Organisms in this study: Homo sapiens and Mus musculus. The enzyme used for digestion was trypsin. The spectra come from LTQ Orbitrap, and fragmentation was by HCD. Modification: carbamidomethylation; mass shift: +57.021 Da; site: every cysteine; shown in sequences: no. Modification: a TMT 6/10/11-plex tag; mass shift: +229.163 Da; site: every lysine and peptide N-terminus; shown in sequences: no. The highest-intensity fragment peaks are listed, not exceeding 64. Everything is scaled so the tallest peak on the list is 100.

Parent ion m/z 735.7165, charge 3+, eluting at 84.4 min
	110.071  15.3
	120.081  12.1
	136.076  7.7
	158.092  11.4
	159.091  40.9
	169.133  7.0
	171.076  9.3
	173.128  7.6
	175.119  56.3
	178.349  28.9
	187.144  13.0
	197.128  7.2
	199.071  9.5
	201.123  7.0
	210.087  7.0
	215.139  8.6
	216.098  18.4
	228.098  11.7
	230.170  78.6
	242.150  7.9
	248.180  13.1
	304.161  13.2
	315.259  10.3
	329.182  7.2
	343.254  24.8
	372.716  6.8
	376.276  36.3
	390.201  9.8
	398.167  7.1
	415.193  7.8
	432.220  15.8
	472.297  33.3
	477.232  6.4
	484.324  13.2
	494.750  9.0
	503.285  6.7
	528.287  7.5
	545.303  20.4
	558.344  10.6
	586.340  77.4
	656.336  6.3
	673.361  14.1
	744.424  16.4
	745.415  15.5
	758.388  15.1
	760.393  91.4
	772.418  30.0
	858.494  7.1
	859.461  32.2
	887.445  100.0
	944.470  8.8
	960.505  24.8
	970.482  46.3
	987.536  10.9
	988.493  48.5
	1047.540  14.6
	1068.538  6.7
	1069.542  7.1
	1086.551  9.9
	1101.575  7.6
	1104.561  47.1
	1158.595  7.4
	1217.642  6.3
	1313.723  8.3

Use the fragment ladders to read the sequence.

The precursor ion at m/z 735.7165 carries charge 3+, so its neutral mass is 2204.128 Da.

Here is the y series, read from the C-terminus and starting from water plus a proton (19.018):
y1 175.119: +156.101 = R
y2 304.161: +129.042 = E
y3 432.220: +128.059 = Q
y4 545.303: +113.083 = L/I
y5 673.361: +128.058 = Q
y6 760.393: +87.032 = S
y7 859.461: +99.068 = V
y8 960.505: +101.044 = T
y9 1047.540: +87.035 = S
y10 1104.561: +57.021 = G
y11 1217.642: +113.081 = L/I
From the last y ion to the intact peptide (MH+): 987.49 = an open gap

Stepping through the b ions from the N-terminus, beginning from a proton (1.007):
b1 343.254: +342.247 = L/I with the terminal +229.16
b2 472.297: +129.043 = E
b3 586.340: +114.043 = N
b4 772.418: +186.078 = W
b5 887.445: +115.027 = D
b6 988.493: +101.048 = T
b7 1101.575: +113.082 = L/I
b8 1158.595: +57.020 = G

Matched to LENWDTLGSTVSQLQER, 2204.128 Da calc. The ladders do not distinguish L from I.

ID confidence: confident
Peak identities: 887.445 b_5, 760.393 y_6, 230.170 whole tag, 586.340 b_3, 175.119 y_1, 988.493 b_6, 1104.561 y_10, 970.482 b_6-H2O, 159.091 Imm-W, 472.297 b_2, 859.461 y_7, 772.418 b_4, 343.254 b_1, 960.505 y_8, 545.303 y_4, 216.098 int. SQ, 744.424 a_4, 432.220 y_3, 1047.540 y_9, 673.361 y_5, 304.161 y_2, 187.144 int. TL-CO, 158.092 y_1-NH3, 558.344 a_3, 315.259 a_1, 1086.551 y_10-H2O, 215.139 int. TL, 242.150 int. QL, 415.193 y_3-NH3, 173.128 int. TV-CO, 1101.575 b_7, 1158.595 b_8, 197.128 int. TL-H2O, 329.182 int. SQL, 201.123 int. TV, 656.336 y_5-NH3, 1217.642 y_11